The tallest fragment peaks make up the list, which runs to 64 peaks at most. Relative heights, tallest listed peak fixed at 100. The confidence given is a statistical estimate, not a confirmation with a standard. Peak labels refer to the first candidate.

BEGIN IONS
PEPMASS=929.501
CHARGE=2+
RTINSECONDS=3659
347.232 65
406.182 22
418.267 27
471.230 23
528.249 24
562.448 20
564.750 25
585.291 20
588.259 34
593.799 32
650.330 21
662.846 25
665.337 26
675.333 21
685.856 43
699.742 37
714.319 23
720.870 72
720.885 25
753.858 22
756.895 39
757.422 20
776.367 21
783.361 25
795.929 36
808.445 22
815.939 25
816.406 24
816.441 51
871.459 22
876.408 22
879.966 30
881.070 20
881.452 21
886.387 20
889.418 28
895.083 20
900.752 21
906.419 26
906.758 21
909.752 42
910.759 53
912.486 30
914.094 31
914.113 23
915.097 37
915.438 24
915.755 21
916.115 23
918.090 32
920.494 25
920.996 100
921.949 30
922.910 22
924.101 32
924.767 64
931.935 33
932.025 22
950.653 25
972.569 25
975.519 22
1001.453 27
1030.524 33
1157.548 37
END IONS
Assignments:
m/z 347.232: y3 +ISK
m/z 418.267: y4 +A
m/z 972.569: y10
m/z 815.939: y16 2+
m/z 879.966: y17 2+ +Q
m/z 1001.453: b9
m/z 720.870: b14 2+
m/z 871.459: y17-NH3 2+
m/z 920.494: precursor-H2O 2+
m/z 920.996: precursor-NH3 2+
Matches:
#1 VQNEKDTADALLAAAISK (prob. 90%)
Modifications: none | Molecular formula: C79H136N22O29 | Intensity explained: 22% | Backbone bonds with an ion: 6 of 17 | Measured neutral mass: 1856.987 Da | Stretches of unproven order: N3-A8, A10-A14, I16-K18

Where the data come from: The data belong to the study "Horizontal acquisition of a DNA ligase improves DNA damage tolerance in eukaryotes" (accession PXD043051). In terms of species, the sample is from Adineta vaga. Sample details: material: whole animal soluble protein extract. The peptides come from proteins digested with trypsin. Acquisition instrument: timsTOF Pro.